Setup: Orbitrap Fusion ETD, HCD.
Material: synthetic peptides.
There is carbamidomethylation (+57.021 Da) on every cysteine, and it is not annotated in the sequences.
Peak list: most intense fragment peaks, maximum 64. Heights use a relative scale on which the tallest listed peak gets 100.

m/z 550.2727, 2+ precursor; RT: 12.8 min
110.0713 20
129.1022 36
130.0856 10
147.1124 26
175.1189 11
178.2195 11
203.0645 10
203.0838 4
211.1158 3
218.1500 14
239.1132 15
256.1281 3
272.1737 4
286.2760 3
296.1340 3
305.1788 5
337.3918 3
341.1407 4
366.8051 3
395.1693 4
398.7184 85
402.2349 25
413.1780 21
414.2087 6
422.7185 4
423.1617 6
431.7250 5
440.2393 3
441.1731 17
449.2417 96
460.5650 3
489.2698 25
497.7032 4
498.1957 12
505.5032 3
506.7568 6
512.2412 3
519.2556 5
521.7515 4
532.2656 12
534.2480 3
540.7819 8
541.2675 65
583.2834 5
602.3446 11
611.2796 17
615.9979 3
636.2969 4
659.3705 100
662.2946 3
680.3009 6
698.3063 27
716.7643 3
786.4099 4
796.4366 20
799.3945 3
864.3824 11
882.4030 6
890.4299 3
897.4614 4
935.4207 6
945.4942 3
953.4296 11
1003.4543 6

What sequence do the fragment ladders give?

For the precursor at m/z 550.2727 in charge state 2+, the neutral mass is 1098.531 Da.

y ladder as read from the C-terminus, with water plus a proton (19.018) as the base:
y1 147.1124: +128.0946 = K
y2 218.1500: +71.0376 = A
y3 305.1788: +87.0288 = S
y4 402.2349: +97.0561 = P
y5 489.2698: +87.0349 = S
y6 602.3446: +113.0748 = L/I
y7 659.3705: +57.0259 = G
y8 796.4366: +137.0661 = H
Between the last y ion and the whole peptide (MH+): 303.10 = a gap that this step does not resolve

b ladder, read from the N-terminal end, beginning with a proton (1.007):
b2 203.0645: +202.0572 = a gap, perhaps D + S
b4 441.1731: +238.1086 = a gap, perhaps H + T
b5 498.1957: +57.0226 = G
b6 611.2796: +113.0839 = L/I
b7 698.3063: +87.0267 = S
b9 882.4030: +184.0967 = a gap, perhaps P + S
b10 953.4296: +71.0266 = A
Step from the last b ion to MH+ less water: 128.10 = K

Given the precursor mass, the b ion at 203.0645 and the y ion at 796.4366 break bonds that are 101.04 apart: T

Partial sequence: [gap 202.0572]THGLSPSAK. Mass does not tell L from I, so L stands for either.

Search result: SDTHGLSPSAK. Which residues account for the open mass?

- SD: calculated 202.059, observed 202.0572
The whole peptide comes to 1098.531 Da, against 1098.531 measured.

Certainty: 0.99
Identified fragments: Imm-H at 110.07, y1-H2O at 129.10, y1-NH3 at 130.09, y1 at 147.11, b2 at 203.06, int. TH-CO at 211.12, y2 at 218.15, int. TH at 239.11, int. PSA at 256.13, int. THG at 296.13, y3 at 305.18, y8++ at 398.72, y4 at 402.23, a4 at 413.18, b4-H2O at 423.16, y9-H2O++ at 440.24, b4 at 441.17, y9++ at 449.24, y5 at 489.27, b5 at 498.20, y10++ at 506.76, parent-H2O++ at 541.27, a6 at 583.28, y6 at 602.34, b6 at 611.28, y7 at 659.37, b7-H2O at 680.30, b7 at 698.31, y8 at 796.44, b9-H2O at 864.38, b9 at 882.40, y9 at 897.46, b10-H2O at 935.42, b10 at 953.43